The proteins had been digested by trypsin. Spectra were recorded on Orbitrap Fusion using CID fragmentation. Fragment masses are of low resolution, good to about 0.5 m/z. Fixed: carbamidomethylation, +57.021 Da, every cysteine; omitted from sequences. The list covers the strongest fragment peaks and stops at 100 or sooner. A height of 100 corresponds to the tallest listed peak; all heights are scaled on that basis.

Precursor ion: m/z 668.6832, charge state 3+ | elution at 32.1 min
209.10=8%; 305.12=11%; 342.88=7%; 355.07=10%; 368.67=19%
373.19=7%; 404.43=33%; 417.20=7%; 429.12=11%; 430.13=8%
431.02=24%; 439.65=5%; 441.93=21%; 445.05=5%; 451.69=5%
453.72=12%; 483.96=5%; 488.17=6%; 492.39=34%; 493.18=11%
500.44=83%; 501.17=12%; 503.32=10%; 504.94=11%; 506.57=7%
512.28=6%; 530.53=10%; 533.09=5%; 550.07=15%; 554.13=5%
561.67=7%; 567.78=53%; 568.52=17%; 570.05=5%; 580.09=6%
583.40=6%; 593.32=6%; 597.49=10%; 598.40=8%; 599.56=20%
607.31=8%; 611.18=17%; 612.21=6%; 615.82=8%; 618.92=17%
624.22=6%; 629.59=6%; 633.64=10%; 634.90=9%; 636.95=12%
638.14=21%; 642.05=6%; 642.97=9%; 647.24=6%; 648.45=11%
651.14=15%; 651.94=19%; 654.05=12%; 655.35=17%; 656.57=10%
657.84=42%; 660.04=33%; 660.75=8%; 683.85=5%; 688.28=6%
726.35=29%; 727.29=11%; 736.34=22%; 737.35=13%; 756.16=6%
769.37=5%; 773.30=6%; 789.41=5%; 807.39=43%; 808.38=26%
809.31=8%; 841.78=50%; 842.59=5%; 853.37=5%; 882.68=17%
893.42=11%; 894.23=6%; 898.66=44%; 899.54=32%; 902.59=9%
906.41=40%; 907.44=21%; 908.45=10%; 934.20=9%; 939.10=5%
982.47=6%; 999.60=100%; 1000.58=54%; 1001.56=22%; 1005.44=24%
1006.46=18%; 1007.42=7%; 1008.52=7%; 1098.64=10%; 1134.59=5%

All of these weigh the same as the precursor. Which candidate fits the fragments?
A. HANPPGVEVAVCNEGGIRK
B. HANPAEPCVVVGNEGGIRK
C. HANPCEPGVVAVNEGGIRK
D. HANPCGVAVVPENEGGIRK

HANPCGVAVVPENEGGIRK, choice D.

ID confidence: very strong, 99%
Matched peaks: 999.60 (y9) | 500.44 (y9^2) | 1000.58 (y9 M+1) | 841.78 (y16^2) | 898.66 (y17^2) | 807.39 (b8) | 906.41 (b9) | 404.43 (b8^2) | 808.38 (b8 M+1) | 1005.44 (b10) | 736.34 (b7) | 907.44 (b9 M+1) | 599.56 (y11^2 or y17^3) | 368.67 (b7^2) | 1006.46 (b10 M+1) | 550.07 (y10^2) | 737.35 (b7 M+1) | 453.72 (b9^2) | 305.12 (b3-18) | 1098.64 (y10) | 503.32 (b10^2) | 902.59 (y8) | 934.20 (y18^2) | 634.90 (y12^2) | 209.10 (b2) | 982.47 (y9-17) | 789.41 (b8-18)